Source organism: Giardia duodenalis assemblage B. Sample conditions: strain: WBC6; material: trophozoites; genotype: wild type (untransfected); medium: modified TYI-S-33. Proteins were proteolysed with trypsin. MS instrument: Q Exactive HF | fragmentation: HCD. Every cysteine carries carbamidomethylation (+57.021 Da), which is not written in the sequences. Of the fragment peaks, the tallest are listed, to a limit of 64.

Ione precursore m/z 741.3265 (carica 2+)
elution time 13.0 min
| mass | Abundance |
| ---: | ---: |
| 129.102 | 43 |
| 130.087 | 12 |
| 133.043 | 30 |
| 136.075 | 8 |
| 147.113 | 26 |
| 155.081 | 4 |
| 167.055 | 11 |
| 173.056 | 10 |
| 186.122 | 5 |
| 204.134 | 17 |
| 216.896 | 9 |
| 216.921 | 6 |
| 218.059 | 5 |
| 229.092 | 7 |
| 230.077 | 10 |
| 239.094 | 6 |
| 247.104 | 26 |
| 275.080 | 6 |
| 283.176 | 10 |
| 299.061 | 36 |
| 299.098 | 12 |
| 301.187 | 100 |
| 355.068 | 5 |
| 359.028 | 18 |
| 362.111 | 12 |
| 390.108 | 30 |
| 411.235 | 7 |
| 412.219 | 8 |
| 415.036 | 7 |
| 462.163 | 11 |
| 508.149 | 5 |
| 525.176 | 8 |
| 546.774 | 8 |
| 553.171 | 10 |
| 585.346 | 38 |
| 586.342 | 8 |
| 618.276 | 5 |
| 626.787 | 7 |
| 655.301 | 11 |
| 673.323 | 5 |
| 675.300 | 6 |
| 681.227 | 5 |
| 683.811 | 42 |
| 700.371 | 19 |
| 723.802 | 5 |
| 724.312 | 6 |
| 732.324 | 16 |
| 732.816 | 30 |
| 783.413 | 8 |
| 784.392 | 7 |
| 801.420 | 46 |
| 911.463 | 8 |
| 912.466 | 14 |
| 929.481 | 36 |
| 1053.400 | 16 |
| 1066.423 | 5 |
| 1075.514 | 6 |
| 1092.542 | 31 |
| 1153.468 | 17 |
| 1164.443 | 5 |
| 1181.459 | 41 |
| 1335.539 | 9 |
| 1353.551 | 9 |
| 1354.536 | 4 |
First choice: DGGCYQTDRQPGK
Estimated probability: 99%
Formula: C59H92N20O23S | Precursor error: +1.3 ppm | Bond coverage: 12 of 12 | Neutral mass: 1480.638 Da | Stretches of unproven order: none
Fragment matches:
* 301.187 = y3
* 801.420 = y7
* 129.102 = y1-H2O
* 683.811 = y12(2+)
* 1181.459 = b10
* 585.346 = y5
* 929.481 = y8
* 1092.542 = y9
* 133.043 = imm(C(cam))
* 390.108 = b4
* 732.816 = p-NH3(2+)
* 147.113 = y1
* 700.371 = y6
* 204.134 = y2
* 1153.468 = a10
* 1053.400 = b9
* 732.324 = p-H2O(2+)
* 130.087 = y1-NH3
* 362.111 = a4
* 655.301 = y11(2+)
* 283.176 = y3-H2O
* 553.171 = b5
* 230.077 = b3
* 173.056 = b2
* 1335.539 = b12
* 911.463 = y8-H2O
* 783.413 = y7-H2O
* 412.219 = y4-NH3
* 525.176 = a5
* 546.774 = y9(2+)
* 136.075 = imm(Y)
* 784.392 = y7-NH3
* 626.787 = y10(2+)
* 411.235 = y4-H2O
* 1075.514 = y9-NH3
* 275.080 = internal GGC
* 675.300 = y12-NH3(2+)
* 218.059 = internal GC
* 186.122 = y2-H2O
* 1164.443 = b10-NH3
* 618.276 = y10-NH3(2+)
* 681.227 = b6
* 155.081 = internal PG